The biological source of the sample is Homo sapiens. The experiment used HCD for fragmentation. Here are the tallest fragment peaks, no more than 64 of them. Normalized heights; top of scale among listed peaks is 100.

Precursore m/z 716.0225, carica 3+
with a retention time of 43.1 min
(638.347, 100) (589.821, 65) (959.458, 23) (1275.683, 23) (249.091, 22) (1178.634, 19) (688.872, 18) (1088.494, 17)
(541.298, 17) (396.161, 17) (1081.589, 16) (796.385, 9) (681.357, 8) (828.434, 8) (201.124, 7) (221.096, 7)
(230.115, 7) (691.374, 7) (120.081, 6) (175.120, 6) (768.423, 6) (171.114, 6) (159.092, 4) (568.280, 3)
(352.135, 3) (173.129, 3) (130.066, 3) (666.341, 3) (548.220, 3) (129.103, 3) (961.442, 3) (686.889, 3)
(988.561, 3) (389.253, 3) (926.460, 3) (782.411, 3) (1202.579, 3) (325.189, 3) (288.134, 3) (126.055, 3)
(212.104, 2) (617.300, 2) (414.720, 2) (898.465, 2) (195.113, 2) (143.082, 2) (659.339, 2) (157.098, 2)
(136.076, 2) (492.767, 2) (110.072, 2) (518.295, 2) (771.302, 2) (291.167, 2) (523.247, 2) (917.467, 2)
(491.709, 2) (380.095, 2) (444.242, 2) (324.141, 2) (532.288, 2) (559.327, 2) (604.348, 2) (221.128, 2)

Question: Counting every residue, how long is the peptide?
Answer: Number of residues: 19.

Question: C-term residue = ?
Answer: Arginine, i.e. R.

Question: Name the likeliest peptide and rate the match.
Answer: M[+15.9949]TFSTWTPPPGVHSQTLSR
Confidence in the match: secure

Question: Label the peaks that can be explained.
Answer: [(110.072, "H immonium"), (120.081, "F immonium"), (129.103, "internal GV-CO"), (157.098, "internal GV"), (159.092, "W immonium"), (173.129, "internal LS-CO"), (175.120, "y1"), (195.113, "internal PP"), (201.124, "internal LS"), (212.104, "internal QT-H2O"), (221.096, "a2"), (230.115, "internal QT"), (249.091, "b2"), (288.134, "internal TW"), (396.161, "b3"), (414.720, "y7^2"), (492.767, "y9^2"), (532.288, "y10-H2O^2"), (541.298, "y10^2"), (589.821, "y11^2"), (604.348, "y5"), (638.347, "y12^2"), (688.872, "y13^2"), (691.374, "y6"), (828.434, "y7"), (1081.589, "y10"), (1178.634, "y11"), (1275.683, "y12")]

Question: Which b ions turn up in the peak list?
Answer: b2 and b3.

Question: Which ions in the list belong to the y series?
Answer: y1, y5, y6, y7, y9, y10, y11, y12 and y13.

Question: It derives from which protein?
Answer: Adhesion G protein-coupled receptor E2 (ADGRE2, Q9UHX3), residues 262 to 280; it is shared, with other genes numbering 1.

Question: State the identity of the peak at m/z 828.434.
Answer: Identity of m/z 828.434: y7 - the last 7 residues (HSQTLSR), charge 1+.